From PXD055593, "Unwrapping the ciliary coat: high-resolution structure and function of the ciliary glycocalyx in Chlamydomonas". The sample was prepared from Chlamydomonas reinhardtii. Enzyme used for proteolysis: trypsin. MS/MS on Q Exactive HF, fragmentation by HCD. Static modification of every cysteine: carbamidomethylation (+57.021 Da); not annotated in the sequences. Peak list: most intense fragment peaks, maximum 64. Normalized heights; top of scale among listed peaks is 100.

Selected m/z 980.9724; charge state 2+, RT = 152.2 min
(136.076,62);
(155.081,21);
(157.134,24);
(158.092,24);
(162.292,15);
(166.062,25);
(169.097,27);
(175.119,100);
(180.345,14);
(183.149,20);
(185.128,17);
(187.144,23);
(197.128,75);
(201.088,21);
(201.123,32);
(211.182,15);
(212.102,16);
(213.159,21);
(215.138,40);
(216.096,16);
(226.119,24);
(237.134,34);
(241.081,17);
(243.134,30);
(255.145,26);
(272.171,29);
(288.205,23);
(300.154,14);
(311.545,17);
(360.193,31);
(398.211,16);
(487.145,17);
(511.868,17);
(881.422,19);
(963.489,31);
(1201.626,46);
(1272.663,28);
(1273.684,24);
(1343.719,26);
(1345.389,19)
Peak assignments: 175.119 y1, 136.076 imm(Y), 1201.626 y9, 215.138 a2, 360.193 int(PVY), 243.134 b2, 1272.663 y10, 158.092 y1-NH3, 288.205 y2
Top hit: IEEDMAAPVYVYYELR
Estimated probability: 90%
Mods: none; Elemental formula: C90H133N19O28S; Calculated monoisotopic mass: 1959.9288 Da; Mass error: +0.7 ppm; Share of listed intensity explained: 35%; Taxon: Chlamydomonas reinhardtii; Measured neutral mass: 1959.930 Da